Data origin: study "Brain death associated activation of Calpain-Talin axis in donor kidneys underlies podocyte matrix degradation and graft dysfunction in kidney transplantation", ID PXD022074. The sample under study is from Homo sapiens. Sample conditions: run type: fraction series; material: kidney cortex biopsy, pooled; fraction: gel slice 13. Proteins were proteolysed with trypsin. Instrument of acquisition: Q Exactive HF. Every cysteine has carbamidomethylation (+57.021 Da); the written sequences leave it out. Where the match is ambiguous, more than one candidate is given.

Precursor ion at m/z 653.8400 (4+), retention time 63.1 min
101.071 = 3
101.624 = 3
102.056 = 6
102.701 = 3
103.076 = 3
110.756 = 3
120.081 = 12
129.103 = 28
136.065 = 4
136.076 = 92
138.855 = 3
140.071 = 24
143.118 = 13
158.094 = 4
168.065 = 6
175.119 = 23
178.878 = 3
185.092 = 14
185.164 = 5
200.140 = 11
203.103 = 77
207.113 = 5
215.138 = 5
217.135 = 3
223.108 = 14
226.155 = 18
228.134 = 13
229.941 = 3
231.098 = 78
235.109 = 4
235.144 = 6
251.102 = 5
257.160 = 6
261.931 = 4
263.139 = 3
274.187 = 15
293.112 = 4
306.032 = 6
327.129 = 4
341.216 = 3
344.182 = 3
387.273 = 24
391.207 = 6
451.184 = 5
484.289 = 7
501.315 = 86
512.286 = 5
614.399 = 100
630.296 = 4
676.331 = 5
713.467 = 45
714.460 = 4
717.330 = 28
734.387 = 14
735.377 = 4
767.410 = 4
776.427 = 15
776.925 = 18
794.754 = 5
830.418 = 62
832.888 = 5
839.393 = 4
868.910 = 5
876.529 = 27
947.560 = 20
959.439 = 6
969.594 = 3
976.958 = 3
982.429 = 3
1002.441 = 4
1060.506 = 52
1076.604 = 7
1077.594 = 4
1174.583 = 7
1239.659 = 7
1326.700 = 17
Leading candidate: TEISFRPNDPKSYEAYVLNIVR picked at isotope +1 [0.45]; alternatively TEISFRPN(+0.98)DPKSYEAYVLNIVR [0.30]
Neutral mass: 2611.331 Da (M+1 peak)
Peaks accounted for (first sequence):
102.056  immonium E
120.081  immonium F
136.076  immonium Y
158.094  y1-NH3
175.119  y1
200.140  int(LN-CO)
203.103  a2
207.113  int(SF-CO)
223.108  int(SY-CO)
226.155  int(PK)
228.134  int(LN)
231.098  b2
235.109  int(SF)
235.144  int(YV-CO)
251.102  int(SY)
257.160  y2-NH3
263.139  int(YV)
274.187  y2
293.112  int(YE)
327.129  int(PND)
341.216  int(LNI)
344.182  b3
387.273  y3
391.207  int(SFR)
451.184  int(SYEA)
484.289  y4-NH3
501.315  y4
614.399  y5
676.331  int(PKSYEA)
713.467  y6
734.387  b6
776.427  y13²⁺
776.925  y13²⁺+i
832.888  b14²⁺
876.529  y7
947.560  y8
1060.506  b9
1076.604  y9
1239.659  y10
1326.700  y11